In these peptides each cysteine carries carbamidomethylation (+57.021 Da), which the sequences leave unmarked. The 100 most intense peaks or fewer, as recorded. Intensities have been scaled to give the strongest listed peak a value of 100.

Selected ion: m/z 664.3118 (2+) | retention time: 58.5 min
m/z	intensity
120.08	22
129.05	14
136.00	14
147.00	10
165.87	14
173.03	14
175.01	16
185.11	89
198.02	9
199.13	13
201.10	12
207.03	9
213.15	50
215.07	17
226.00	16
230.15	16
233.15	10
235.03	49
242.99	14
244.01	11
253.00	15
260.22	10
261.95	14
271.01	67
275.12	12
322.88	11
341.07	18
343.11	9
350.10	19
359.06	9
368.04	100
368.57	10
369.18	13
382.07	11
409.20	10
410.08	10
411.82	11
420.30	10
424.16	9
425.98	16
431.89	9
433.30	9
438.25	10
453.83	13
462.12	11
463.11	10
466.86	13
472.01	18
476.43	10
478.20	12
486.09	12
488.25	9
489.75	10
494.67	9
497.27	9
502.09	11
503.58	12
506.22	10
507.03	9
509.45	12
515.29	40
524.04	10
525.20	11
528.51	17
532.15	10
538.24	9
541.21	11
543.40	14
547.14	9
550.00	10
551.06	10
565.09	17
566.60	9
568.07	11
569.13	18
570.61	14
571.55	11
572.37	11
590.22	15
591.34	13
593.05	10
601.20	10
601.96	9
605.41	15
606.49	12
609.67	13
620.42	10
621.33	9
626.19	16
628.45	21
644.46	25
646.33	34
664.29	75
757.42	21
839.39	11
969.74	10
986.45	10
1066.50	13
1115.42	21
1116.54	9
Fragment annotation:
120.08,Imm-F
185.11,a2
213.15,b2
271.01,y2
368.04,y3
438.25,b4-H2O
515.29,y4
644.46,y5
757.42,y6
986.45,y8
1115.42,y9
1116.54,y9 M+1
First choice: VLENDLEFPHD, 99%
Theoretical neutral mass: 1326.6092 Da; Matched intensity: 28%; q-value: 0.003; Measured neutral mass: 1326.609 Da; Termini: one end was not made by the enzyme; Order taken from the database: V1-L2, N4-D5, H10-D11

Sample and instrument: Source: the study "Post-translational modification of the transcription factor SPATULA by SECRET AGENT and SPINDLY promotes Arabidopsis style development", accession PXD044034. Source species: Arabidopsis thaliana. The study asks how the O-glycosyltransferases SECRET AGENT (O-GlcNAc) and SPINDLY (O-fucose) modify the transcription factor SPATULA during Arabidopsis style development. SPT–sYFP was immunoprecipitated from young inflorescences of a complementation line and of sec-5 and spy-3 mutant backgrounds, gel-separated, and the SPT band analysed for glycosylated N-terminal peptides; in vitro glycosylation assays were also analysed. The sample: material: inflorescence. Protease for the digest: trypsin. Fragmentation was carried out by HCD, with Orbitrap Fusion as the instrument. Fragment m/z values are accurate only to about 0.5.